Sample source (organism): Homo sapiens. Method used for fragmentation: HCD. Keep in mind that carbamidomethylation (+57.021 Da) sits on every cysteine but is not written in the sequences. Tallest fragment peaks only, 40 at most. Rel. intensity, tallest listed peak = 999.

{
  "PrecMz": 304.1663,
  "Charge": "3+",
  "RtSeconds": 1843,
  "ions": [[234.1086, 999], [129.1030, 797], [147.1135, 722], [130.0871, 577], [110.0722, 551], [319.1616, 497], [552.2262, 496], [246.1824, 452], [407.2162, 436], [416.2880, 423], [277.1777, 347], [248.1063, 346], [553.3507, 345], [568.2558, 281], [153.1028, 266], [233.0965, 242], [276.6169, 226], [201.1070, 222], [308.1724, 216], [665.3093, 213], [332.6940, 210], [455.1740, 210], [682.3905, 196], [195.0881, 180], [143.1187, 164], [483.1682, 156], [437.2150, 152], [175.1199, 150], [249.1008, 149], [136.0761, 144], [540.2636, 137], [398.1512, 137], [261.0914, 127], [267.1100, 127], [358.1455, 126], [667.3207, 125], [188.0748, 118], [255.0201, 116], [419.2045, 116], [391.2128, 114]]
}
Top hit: PMEHGIVK
How sure: 0.99
Modified residues: none | Elemental formula: C40H67N11O11S | Calculated monoisotopic mass: 909.4742 Da | Mass error: +3.1 ppm | Bonds covered: 7 of 7 | From protein: Alpha-centractin (ACTR1A, P61163) | Protein's organism: Homo sapiens
Marked peaks:
* 147.1135 = y1
* 246.1824 = y2
* 416.2880 = y4
* 553.3507 = y5
* 277.1777 = y5++
* 682.3905 = y6
* 407.2162 = y7++
* 358.1455 = b3
* 248.1063 = b4++
* 552.2262 = b5
* 276.6169 = b5++
* 665.3093 = b6
* 129.1030 = y1-H2O
* 130.0871 = y1-NH3
* 332.6940 = y6-H2O++
* 201.1070 = a2
* 195.0881 = HG internal
* 233.0965 = ME-CO internal
* 249.1008 = EH-H2O internal
* 261.0914 = ME internal
* 267.1100 = EH internal
* 308.1724 = HGI internal
* 398.1512 = MEH internal
* 437.2150 = EHGI internal
* 455.1740 = MEHG internal
* 110.0722 = Imm-H